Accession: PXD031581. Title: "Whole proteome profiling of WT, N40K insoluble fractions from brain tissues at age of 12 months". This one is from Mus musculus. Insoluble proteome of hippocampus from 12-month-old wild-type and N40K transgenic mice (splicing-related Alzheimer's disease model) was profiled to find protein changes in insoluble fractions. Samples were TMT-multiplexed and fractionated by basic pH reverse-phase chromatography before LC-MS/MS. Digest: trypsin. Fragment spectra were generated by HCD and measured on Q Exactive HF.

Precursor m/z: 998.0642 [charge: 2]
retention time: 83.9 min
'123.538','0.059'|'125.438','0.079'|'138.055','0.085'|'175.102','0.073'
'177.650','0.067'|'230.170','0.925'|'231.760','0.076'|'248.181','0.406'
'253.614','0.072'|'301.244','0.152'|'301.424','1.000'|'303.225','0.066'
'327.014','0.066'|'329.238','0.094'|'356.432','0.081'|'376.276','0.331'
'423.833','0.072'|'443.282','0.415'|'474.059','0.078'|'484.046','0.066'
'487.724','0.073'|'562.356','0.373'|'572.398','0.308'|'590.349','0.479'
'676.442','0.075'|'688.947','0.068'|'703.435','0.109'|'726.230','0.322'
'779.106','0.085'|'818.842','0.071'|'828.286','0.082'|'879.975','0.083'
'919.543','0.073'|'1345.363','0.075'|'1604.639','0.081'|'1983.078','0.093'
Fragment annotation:
mz,ion
376.276,y1
572.398,y3
329.238,b1
443.282,b2
590.349,b3
703.435,b4
301.244,a1
562.356,a3
230.170,intact tag
Peptide call: (+229.16)-VNFIPTGSAFC(+57.02)PVK(+229.16)
Confidence: fairly high, 90%
Modified residues: a TMT 6/10/11-plex tag on the N-terminus, carbamidomethylation on C11 and a TMT 6/10/11-plex tag on K14 | Formula: C87[13C]8H149N19[15N]2O23S | Monoisotopic mass: 1994.1065 Da | Precursor error: +3.7 ppm | Matched intensity: 47% | Cleavages seen: 6 of 13 | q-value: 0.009 | Measured neutral mass: 1994.114 Da | Stretches of unproven order: P5-C11, P12-V13